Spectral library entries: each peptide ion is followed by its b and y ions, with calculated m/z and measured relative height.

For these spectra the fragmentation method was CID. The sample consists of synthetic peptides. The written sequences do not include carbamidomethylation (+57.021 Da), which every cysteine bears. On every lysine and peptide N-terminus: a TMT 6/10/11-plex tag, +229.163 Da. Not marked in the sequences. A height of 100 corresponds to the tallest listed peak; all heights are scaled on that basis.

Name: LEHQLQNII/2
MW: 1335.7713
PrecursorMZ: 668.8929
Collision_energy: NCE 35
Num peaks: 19
343.254 3 b1
359.229 2 y3
369.211 3 b4^2
425.753 3 b5^2
472.297 3 b2
487.287 5 y4
489.782 15 b6^2
497.769 3 y8^2
546.804 82 b7^2
600.372 2 y5
603.346 100 b8^2
609.356 8 b3
728.430 1 y6
737.414 6 b4
850.498 12 b5
865.489 1 y7
978.557 8 b6
994.532 1 y8
1092.600 1 b7

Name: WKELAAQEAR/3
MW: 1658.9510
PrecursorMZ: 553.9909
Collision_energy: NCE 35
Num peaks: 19
175.119 5 y1
246.156 45 y2
387.257 4 b2^2
416.250 3 b1
451.779 29 b3^2
503.257 2 y4
508.321 18 b4^2
543.839 18 b5^2
574.294 4 y5
579.358 15 b6^2
622.862 10 y9^2
643.387 24 b7^2
645.331 8 y6
707.908 100 b8^2
743.427 21 b9^2
758.416 7 y7
887.458 2 y8
1015.634 1 b4
1157.708 1 b6

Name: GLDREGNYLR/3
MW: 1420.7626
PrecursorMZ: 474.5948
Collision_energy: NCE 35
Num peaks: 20
175.119 18 y1
283.158 1 y4^2
287.192 4 b1
288.203 6 y2
336.206 14 b4^2
376.190 2 y6^2
400.276 17 b2
429.238 2 b6^2
451.266 11 y3
454.241 100 y7^2
486.259 23 b7^2
511.754 1 y8^2
515.303 57 b3
565.309 6 y4
567.791 41 b8^2
568.296 35 y9^2
622.331 20 y5
624.333 66 b9^2
751.373 12 y6
1134.574 1 b8

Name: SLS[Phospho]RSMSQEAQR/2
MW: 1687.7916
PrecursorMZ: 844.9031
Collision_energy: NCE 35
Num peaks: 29
303.178 4 y2
317.202 7 b1
359.678 7 y6^2
374.215 68 y3
425.198 2 y7^2
430.286 15 b2
468.714 4 y8^2
486.233 4 b6^2
503.257 16 y4
546.764 14 y9^2
597.285 4 b3
630.264 8 y10^2
631.316 39 y5
658.299 4 b9^2
693.818 6 b10^2
718.348 100 y6
753.386 22 b4
757.847 79 b11^2
849.388 15 y7
936.420 70 y8
971.458 12 b6
1058.490 5 b7
1092.521 37 y9
1186.549 5 b8
1259.520 11 y10
1315.591 41 b9
1372.604 5 y11
1386.629 3 b10
1514.687 27 b11

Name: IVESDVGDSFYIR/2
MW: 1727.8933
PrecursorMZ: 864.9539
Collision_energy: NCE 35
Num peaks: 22
343.254 17 b1
442.323 12 b2
451.266 1 y3
571.365 18 b3
598.335 2 y4
658.397 4 b4
685.367 100 y5
773.424 68 b5
800.394 3 y6
857.415 4 y7
872.493 7 b6
929.514 3 b7
956.484 57 y8
1044.541 67 b8
1071.510 4 y9
1131.573 4 b9
1158.543 19 y10
1278.641 5 b10
1287.585 13 y11
1386.654 28 y12
1441.705 7 b11
1554.789 8 b12

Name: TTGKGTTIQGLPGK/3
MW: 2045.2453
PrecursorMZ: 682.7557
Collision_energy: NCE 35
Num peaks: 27
265.679 2 y3^2
331.218 2 b1
376.276 12 y1
423.776 2 b4^2
432.266 2 b2
433.297 5 y2
489.287 3 b3
502.811 5 b6^2
530.350 92 y3
553.335 16 b7^2
600.861 5 y10^2
609.877 22 b8^2
643.434 5 y4
673.906 17 b9^2
700.456 15 y5
702.417 70 b10^2
758.959 100 b11^2
779.490 1 y11^2
807.485 3 b12^2
828.514 6 y6
835.996 1 b13^2
858.525 8 y13^2
941.598 5 y7
1042.646 1 y8
1105.662 1 b7
1200.715 1 y10
1218.746 1 b8

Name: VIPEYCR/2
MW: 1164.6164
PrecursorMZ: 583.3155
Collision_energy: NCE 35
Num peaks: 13
175.119 7 y1
329.239 70 b1
335.150 3 y2
362.658 1 y5^2
442.323 88 b2
498.213 83 y3
539.375 4 b3
627.255 3 y4
668.418 93 b4
724.308 100 y5
831.481 31 b5
837.392 61 y6
991.512 16 b6

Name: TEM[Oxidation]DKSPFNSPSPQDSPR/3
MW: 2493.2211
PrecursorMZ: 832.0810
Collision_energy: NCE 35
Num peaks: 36
272.172 2 y2
331.218 3 b1
359.204 59 y3
442.217 1 y8^2
460.260 7 b2
474.231 2 y4
540.294 4 b5^2
583.810 10 b6^2
607.296 1 b3
632.336 1 b7^2
664.815 5 y12^2
699.342 10 y6
705.871 14 b8^2
722.323 35 b4
762.892 13 b9^2
786.374 4 y7
806.408 13 b10^2
854.934 1 b11^2
883.427 27 y8
886.960 100 y14^2
898.451 12 b12^2
944.474 3 y15^2
970.459 13 y9
1011.006 4 b14^2
1017.991 8 y16^2
1068.520 95 b15^2
1079.581 5 b5
1082.513 3 y17^2
1084.502 12 y10
1112.036 4 b16^2
1160.562 5 b17^2
1166.613 3 b6
1231.570 2 y11
1328.623 12 y12
1415.655 6 y13
1611.809 1 b10

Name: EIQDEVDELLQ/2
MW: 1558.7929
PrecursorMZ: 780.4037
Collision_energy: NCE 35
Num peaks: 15
260.160 26 y2
359.213 4 b1
373.245 7 y3
472.297 37 b2
600.355 11 b3
617.314 15 y5
715.382 4 b4
716.383 11 y6
844.425 26 b5
845.425 7 y7
943.493 85 b6
1058.520 15 b7
1187.563 85 b8
1300.647 100 b9
1413.731 89 b10